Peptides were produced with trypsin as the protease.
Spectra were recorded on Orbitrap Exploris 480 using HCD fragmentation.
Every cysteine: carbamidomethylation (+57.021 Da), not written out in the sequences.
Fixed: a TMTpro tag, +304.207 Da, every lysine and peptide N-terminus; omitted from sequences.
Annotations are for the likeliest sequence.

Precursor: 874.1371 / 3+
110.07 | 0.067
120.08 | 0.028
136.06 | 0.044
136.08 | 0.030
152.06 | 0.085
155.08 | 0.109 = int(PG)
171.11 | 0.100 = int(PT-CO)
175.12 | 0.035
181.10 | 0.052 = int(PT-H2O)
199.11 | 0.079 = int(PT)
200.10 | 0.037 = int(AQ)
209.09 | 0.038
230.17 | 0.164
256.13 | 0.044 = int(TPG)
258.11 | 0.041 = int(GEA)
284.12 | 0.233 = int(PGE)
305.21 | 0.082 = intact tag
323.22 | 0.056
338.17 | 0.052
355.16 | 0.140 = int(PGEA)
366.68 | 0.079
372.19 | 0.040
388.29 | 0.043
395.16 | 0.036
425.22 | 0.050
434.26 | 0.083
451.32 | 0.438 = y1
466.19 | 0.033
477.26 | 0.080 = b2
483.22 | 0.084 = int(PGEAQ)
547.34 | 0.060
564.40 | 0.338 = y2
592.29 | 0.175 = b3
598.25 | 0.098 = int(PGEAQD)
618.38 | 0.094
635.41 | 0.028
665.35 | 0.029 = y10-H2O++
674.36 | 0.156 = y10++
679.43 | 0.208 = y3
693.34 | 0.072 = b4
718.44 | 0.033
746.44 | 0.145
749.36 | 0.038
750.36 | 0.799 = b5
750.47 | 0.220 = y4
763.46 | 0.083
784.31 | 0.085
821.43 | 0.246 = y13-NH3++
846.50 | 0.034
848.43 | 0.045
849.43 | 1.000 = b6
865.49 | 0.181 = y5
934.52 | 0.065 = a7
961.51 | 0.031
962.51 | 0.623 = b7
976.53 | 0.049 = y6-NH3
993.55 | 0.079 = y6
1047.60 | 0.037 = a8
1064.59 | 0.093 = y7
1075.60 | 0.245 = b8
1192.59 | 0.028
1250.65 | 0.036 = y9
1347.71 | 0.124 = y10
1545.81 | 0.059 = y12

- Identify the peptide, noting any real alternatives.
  {"GDDTGVLLPTPGEAQDADLK": 0.99}

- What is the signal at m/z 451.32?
  m/z 451.32 is identified as y1, representing the last residue (K), charge 1+.